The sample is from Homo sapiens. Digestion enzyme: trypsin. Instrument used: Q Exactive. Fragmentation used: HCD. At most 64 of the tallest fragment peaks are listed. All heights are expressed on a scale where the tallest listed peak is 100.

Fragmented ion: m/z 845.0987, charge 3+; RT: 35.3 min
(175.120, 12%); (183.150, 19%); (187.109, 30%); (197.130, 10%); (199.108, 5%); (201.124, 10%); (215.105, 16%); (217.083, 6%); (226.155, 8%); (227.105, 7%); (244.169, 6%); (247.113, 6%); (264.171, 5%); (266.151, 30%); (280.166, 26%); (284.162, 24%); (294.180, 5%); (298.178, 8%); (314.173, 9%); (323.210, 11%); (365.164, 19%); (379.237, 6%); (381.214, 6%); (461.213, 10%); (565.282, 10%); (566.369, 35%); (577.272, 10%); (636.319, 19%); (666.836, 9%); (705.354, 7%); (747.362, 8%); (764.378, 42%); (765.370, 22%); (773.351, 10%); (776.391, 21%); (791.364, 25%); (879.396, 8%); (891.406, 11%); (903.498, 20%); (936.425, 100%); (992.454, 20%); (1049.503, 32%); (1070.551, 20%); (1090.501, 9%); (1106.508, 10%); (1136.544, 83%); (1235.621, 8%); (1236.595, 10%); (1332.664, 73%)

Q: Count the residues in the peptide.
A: Its length is 24 residues.

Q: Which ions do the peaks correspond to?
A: 175.120 is y(1) +R | 365.164 is y(3) +SC | 565.282 is y(5) +SI | 636.319 is y(6) +A | 764.378 is y(7) +Q | 879.396 is y(8) +D | 936.425 is y(9) +G | 1049.503 is y(10) +L | 1136.544 is y(11) +S | 1235.621 is y(12) +V | 1332.664 is y(13) +P | 666.836 is y(13)++ | 215.105 is b(2) +DV | 314.173 is b(3) +V | 461.213 is b(4) +M[Oxidation] | 791.364 is b(7) +TQT | 747.362 is y(7)-NH3 | 773.351 is b(7)-H2O | 187.109 is a(2) | 197.130 is internal PV | 199.108 is internal TP | 201.124 is internal LS | 247.113 is internal VM[Oxidation] | 266.151 is internal PVS-H2O | 280.166 is internal PLS-H2O | 284.162 is internal PVS | 298.178 is internal PLS

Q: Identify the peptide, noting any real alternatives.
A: DVVM[Oxidation]TQTPLSLPVSLGDQASISCR - 0.99

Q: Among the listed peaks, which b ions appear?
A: b2, b3, b4 and b7.

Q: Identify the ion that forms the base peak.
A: Peak at m/z 936.425, assigned y(9): the last 9 residues (GDQASISCR), charge 1+.

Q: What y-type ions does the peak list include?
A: y1, y3, y5, y6, y7, y8, y9, y10, y11, y12 and y13.